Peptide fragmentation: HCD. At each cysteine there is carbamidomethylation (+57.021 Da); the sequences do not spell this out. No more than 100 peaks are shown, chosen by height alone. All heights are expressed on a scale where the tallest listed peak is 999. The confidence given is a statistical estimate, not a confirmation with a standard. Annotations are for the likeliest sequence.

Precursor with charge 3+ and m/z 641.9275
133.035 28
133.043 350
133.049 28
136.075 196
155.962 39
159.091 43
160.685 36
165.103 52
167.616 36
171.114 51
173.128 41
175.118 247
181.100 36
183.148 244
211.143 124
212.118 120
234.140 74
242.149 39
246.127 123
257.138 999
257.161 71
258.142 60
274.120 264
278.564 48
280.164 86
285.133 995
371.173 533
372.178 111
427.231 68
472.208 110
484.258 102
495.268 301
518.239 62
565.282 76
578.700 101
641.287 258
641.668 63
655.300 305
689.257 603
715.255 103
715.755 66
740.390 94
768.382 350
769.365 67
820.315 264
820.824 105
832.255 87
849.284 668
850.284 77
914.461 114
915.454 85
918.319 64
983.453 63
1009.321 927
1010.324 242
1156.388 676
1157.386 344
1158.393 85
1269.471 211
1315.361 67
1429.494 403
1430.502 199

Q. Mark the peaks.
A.
175.118: y1 +R
472.208: y3 +CH
689.257: y5 +GC
849.284: y6 +C
1009.321: y7 +C
1156.388: y8 +F
578.700: y8²⁺
1269.471: y9 +I
1429.494: y10 +C
715.255: y10²⁺
820.315: y12²⁺ +PI
285.133: b2 +HF
495.268: b4 +PI
655.300: b5 +C
768.382: b6 +I
832.255: y6-NH3
257.138: a2
740.390: a6
183.148: int(PI-CO)
211.143: int(PI)
246.127: int(IC-CO)
274.120: int(IC)
371.173: int(PIC)
484.258: int(PICI)
518.239: int(FPIC)
133.043: imm. C(cam)
258.142: a2 isotope
372.178: int(PIC) isotope
715.755: y10²⁺ isotope
820.824: y12²⁺ isotope
850.284: y6 isotope
1010.324: y7 isotope
1157.386: y8 isotope
1158.393: y8 2nd isotope
1430.502: y10 isotope

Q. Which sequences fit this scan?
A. HFPICIFCCGCCHR
Probability correct: 99%